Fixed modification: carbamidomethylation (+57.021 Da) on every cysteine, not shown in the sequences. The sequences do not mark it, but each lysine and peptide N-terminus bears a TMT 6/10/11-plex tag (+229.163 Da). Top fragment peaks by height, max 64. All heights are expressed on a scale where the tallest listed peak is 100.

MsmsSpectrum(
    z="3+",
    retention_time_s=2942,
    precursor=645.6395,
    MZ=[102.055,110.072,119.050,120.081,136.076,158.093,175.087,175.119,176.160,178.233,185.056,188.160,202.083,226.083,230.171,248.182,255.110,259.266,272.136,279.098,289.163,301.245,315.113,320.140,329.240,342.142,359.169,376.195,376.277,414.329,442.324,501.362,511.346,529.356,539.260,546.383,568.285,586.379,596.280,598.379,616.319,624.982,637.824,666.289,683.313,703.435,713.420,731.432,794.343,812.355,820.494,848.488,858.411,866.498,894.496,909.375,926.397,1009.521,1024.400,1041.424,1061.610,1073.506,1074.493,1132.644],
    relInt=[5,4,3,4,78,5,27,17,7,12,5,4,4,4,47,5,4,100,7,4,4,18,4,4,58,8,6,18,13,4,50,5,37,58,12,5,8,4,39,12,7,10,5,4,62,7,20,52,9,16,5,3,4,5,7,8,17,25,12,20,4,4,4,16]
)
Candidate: VISW[+15.9949]YDNESGYSNR
Conf.: probable, 90%
Modified residues: oxidation on W4; Formula: C82[13C]4H124N21[15N]O29; Monoisotopic mass: 1933.9009 Da; Error: -2.2 ppm; From protein: Glyceraldehyde-3-phosphate dehydrogenase 1 (gapA, P09124); Protein's organism: Bacillus subtilis; Neutral mass: 1933.897 Da
Fragment ions: imm E (102.055); imm Y (136.076); y1-NH3 (158.093); y1 (175.119); SN internal (202.083); intact tag (230.171); y2-NH3 (272.136); YD internal (279.098); y2 (289.163); a1 (301.245); b1 (329.240); y3-NH3 (359.169); y3 (376.195); a2 (414.329); b2 (442.324); a3 (501.362); b3-H2O (511.346); b3 (529.356); y4 (539.260); y5 (596.280); y6-NH3 (666.289); y6 (683.313); a4 (703.435); b4-H2O (713.420); b4 (731.432); y7-H2O (794.343); y7 (812.355); a5 (866.498); b5 (894.496); y8-NH3 (909.375); y8 (926.397); b6 (1009.521); y9-NH3 (1024.400); y9 (1041.424)

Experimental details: Species of origin: Bacillus subtilis PY79. Experimental condition: strain: PY79; material: mature spores; extract: high pH reversed-phase peptide fraction; fraction: 3. Digestion of the proteins employed trypsin. Data were collected on Orbitrap Fusion.